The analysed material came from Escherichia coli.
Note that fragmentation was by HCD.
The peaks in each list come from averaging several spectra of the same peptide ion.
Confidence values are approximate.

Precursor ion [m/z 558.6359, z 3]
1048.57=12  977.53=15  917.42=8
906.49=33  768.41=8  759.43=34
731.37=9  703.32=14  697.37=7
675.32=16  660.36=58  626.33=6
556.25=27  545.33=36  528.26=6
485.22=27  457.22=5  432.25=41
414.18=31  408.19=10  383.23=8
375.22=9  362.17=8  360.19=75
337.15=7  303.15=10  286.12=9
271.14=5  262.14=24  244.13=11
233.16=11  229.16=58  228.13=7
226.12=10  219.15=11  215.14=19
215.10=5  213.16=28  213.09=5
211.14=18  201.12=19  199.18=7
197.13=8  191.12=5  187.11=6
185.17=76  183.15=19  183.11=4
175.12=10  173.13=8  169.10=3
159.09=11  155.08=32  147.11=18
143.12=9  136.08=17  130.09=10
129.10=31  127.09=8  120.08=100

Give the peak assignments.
[(147.11, "y1"), (262.14, "y2"), (375.22, "y3"), (432.25, "y4"), (545.33, "y5"), (660.36, "y6"), (759.43, "y7"), (906.49, "y8"), (977.53, "y9"), (1048.57, "y10"), (731.37, "y14^2"), (213.16, "b2"), (626.33, "b6"), (697.37, "b7"), (768.41, "b8"), (129.10, "y1-H2O"), (130.09, "y1-NH3"), (244.13, "y2-H2O"), (185.17, "a2"), (127.09, "internal PG-CO"), (155.08, "internal PG"), (183.15, "internal LP-CO"), (187.11, "internal VD-CO"), (211.14, "internal LP"), (215.10, "internal VD"), (271.14, "internal QAA"), (286.12, "internal PGM"), (362.17, "internal FVD"), (414.18, "internal PGMQ"), (485.22, "internal PGMQA"), (556.25, "internal PGMQAA"), (120.08, "F immonium")]

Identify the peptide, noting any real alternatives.
VLPGMQAAFVDIGLDK
How sure: high, 99%

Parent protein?
Ribonuclease G (rng, P0A9J0), residues 49 to 64.

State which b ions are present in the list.
b2, b6, b7 and b8.